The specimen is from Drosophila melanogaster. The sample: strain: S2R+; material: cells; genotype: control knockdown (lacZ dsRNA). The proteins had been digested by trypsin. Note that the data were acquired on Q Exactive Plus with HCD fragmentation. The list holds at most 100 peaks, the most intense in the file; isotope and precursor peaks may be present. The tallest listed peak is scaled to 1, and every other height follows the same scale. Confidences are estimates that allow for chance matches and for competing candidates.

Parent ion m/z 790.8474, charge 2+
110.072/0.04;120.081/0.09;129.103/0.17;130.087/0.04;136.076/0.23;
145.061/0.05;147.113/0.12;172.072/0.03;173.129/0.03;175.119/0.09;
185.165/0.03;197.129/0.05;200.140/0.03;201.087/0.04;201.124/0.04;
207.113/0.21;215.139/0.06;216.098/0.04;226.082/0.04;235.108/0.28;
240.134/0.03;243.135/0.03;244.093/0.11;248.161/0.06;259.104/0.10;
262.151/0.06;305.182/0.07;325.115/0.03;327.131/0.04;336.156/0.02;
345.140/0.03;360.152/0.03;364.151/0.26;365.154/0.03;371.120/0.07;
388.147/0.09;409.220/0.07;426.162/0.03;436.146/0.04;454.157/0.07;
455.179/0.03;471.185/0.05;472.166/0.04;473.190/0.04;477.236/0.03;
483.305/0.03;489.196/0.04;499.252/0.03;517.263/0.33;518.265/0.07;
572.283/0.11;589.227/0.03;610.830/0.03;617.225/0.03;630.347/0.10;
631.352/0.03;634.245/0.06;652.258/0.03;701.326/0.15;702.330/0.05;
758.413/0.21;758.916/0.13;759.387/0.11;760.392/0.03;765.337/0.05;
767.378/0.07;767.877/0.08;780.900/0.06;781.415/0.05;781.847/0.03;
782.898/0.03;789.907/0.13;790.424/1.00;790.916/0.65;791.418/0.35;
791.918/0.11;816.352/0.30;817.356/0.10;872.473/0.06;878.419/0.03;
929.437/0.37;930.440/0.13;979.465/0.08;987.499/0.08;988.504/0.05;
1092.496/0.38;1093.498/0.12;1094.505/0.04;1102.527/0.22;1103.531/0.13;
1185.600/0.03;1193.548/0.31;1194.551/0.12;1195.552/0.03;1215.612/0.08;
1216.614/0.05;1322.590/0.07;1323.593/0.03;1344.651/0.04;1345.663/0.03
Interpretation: SGNETYLDEYFSR, firm
Chemical formula: C69H97N17O26
Calculated mass: 1579.6791 Da
Explained intensity: 35%
Protein: ALG-2 interacting protein X (ALiX, Q9VB05)
Location: 293-305
Measured neutral mass: 1579.680 Da
Order taken from the database: S1-G2
Fragment assignments:
175.119,y(1)
262.151,y(2)
409.220,y(3)
572.283,y(4)
701.326,y(5)
816.352,y(6)
929.437,y(7)
1092.496,y(8)
1193.548,y(9)
1322.590,y(10)
145.061,b(2)
259.104,b(3)
388.147,b(4)
489.196,b(5)
652.258,b(6)
765.337,b(7)
371.120,b(4)-NH3
471.185,b(5)-H2O
472.166,b(5)-NH3
634.245,b(6)-H2O
360.152,a(4)
781.847,precursor-H2O^2
327.131,int NET-H2O
345.140,int NET
120.081,imm F
136.076,imm Y
702.330,y(5) 13C
817.356,y(6) 13C
930.440,y(7) 13C
1093.498,y(8) 13C
1094.505,y(8) 13C2
1194.551,y(9) 13C
1195.552,y(9) 13C2
1323.593,y(10) 13C